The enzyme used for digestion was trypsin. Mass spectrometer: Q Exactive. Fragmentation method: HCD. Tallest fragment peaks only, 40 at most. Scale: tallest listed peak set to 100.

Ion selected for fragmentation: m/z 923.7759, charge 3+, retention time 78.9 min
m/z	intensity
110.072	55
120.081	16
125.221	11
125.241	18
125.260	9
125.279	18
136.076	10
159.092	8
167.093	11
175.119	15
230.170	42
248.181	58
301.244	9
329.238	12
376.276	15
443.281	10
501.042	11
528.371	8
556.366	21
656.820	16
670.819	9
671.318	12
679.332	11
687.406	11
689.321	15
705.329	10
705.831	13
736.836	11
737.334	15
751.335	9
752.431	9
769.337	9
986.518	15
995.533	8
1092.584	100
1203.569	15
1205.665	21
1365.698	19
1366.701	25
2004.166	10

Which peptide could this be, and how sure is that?
1) (+229.16)-VNLMTM(+15.99)DC(+57.02)GHC(+57.02)LPGWTYILSR 0.95

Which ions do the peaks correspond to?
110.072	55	imm(H)
120.081	16	?
125.221	11	?
125.241	18	?
125.260	9	?
125.279	18	?
136.076	10	imm(Y)
159.092	8	imm(W)
167.093	11	?
175.119	15	y1
230.170	42	tag ion
248.181	58	?
301.244	9	a1
329.238	12	b1
376.276	15	?
443.281	10	b2
501.042	11	?
528.371	8	a3
556.366	21	b3
656.820	16	?
670.819	9	?
671.318	12	?
679.332	11	?
687.406	11	b4
689.321	15	?
705.329	10	?
705.831	13	?
736.836	11	?
737.334	15	?
751.335	9	?
752.431	9	y6
769.337	9	?
986.518	15	b7-CH4SO
995.533	8	y8
1092.584	100	y9
1203.569	15	b9-CH4SO
1205.665	21	y10
1365.698	19	y11
1366.701	25	y11 isotope
2004.166	10	?

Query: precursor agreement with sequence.
Compared with the calculated m/z (923.7776), the error amounts to -1.8 ppm.

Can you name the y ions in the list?
y1, y6, y8, y9, y10 and y11.